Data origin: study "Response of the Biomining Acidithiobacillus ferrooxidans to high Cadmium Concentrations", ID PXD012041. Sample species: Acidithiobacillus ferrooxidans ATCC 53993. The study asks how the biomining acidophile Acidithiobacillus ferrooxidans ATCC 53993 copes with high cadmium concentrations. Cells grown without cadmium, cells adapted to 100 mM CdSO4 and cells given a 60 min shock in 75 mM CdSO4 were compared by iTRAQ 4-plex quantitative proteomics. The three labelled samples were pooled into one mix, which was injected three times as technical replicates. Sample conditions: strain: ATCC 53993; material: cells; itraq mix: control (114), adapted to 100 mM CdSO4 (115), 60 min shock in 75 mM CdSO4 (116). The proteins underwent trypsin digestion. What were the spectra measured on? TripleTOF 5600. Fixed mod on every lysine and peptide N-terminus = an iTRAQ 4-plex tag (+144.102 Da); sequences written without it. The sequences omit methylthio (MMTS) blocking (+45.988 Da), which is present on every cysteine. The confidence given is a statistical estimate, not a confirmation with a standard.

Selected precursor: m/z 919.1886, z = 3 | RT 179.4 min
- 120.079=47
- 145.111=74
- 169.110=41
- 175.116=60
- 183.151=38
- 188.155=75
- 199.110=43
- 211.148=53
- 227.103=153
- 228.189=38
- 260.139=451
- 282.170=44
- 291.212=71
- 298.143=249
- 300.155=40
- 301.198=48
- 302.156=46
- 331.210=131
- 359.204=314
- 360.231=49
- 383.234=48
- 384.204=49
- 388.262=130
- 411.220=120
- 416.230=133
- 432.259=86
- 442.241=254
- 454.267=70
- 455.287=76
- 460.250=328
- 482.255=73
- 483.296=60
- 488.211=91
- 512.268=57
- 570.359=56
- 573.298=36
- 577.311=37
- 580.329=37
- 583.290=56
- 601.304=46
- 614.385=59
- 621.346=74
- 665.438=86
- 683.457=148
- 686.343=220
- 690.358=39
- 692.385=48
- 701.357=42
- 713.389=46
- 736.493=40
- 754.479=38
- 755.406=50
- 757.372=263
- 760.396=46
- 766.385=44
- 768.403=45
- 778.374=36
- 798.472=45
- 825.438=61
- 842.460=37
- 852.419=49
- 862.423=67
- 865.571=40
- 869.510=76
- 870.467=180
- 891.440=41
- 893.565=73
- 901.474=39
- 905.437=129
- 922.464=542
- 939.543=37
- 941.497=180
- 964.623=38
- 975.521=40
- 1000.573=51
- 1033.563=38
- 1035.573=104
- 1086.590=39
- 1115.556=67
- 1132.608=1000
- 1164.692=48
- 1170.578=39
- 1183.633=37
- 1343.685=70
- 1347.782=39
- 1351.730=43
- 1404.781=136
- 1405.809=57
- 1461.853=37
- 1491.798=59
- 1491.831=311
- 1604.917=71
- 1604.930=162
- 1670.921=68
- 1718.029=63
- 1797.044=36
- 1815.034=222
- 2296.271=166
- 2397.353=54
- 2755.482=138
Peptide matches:
* DVTPEALAPLISKPIPGFGELFR, very high, 99%
Mods: only the fixed ones
Elemental formula: C124[13C]6H207N29[15N]2O34
Mass error: -4.5 ppm
Intensity explained: 59%
Backbone bonds with an ion: 17 of 22
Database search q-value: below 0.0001
Order taken from the database: P4-E5, S12-K13, G19-F22
Peak annotations: 120.079 (imm(F)) | 175.116 (y1) | 227.103 (int. PE) | 260.139 (b1) | 300.155 (int. GEL) | 331.210 (a2) | 359.204 (b2) | 411.220 (int. PEAL) | 432.259 (a3) | 442.241 (b3-H2O) | 460.250 (b3) | 482.255 (int. PEALA) | 488.211 (int. PGFGE) | 621.346 (y5) | 683.457 (int. PLISK) | 686.343 (b5) | 757.372 (b6) | 768.403 (y6) | 825.438 (y7) | 870.467 (b7) | 905.437 (y8-NH3) | 922.464 (y8) | 941.497 (b8) | 1035.573 (y9) | 1132.608 (y10) | 1491.831 (y12) | 1604.930 (y13) | 1718.029 (y14) | 1797.044 (y15-H2O) | 1815.034 (y15) | 2397.353 (y21)